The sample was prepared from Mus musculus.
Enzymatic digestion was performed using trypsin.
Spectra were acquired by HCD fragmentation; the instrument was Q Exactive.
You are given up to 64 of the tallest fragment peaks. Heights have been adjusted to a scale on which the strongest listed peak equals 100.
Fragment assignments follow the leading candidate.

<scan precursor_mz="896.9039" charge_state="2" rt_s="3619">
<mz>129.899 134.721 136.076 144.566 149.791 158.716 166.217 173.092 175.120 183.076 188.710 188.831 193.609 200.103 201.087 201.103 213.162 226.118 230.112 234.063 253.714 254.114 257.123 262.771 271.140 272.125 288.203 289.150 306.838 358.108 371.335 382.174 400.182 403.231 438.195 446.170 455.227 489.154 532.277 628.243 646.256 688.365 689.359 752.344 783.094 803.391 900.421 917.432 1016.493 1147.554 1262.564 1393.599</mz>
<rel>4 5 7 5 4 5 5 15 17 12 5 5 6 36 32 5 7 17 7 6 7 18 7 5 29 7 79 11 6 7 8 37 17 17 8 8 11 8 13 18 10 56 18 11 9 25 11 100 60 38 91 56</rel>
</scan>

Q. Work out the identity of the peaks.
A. y1 +R (175.12), y2 +L (288.20), y3 +D (403.23), y4 +E (532.28), y6 +GV (688.37), y7 +D (803.39), y8 +N (917.43), y9 +V (1016.49), y10 +M (1147.55), y11 +D (1262.56), y12 +M (1393.60), b2 +EA (201.09), b3 +A (272.13), b4 +Q (400.18), b6 +MD (646.26), y8-NH3 (900.42), y13-H2O²⁺ (752.34), b2-H2O (183.08), b3-H2O (254.11), b4-H2O (382.17), b6-H2O (628.24), a2 (173.09), AQ internal (200.10), AAQ internal (271.14), AQMD internal (446.17)

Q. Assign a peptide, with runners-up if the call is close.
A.
1) EAAQMDMVNDGVEDLR (confident)

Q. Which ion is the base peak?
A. Ion y8 is the peak at m/z 917.432: the last 8 residues (NDGVEDLR), charge 1+.